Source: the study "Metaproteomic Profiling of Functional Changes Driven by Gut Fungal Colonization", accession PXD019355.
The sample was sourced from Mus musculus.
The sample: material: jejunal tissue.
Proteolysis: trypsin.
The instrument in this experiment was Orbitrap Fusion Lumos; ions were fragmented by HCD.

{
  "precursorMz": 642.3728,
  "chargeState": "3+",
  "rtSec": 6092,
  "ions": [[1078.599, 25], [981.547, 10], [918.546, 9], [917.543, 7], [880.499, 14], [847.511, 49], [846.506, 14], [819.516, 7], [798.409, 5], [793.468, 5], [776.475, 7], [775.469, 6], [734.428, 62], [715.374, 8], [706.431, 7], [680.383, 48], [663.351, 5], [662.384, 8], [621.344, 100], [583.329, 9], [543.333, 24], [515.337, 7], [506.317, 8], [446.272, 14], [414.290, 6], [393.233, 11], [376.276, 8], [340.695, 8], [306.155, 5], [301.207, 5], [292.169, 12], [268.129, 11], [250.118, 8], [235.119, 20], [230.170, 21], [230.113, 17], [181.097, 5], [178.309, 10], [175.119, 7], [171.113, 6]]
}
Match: (+229.16)-YIDLLPTSLPHAVTR, 99%
Modifications: a TMT 6/10/11-plex tag on the N-terminus
Chemical formula: C86[13C]4H146N21[15N]O24
Cleavages seen: 12 of 14
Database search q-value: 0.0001
Peak annotations: [(621.34, "b3"), (734.43, "b4"), (847.51, "b5"), (680.38, "y6"), (1078.60, "y10"), (230.17, "cleaved tag"), (235.12, "internal-PH"), (880.50, "y8"), (446.27, "y4"), (292.17, "y5(2+)"), (393.23, "b1"), (981.55, "y9"), (583.33, "y5"), (506.32, "b2"), (340.70, "y6(2+)"), (819.52, "a5"), (175.12, "y1"), (706.43, "a4"), (171.11, "internal-AV"), (306.16, "internal-PHA"), (793.47, "y7"), (663.35, "y6-17")]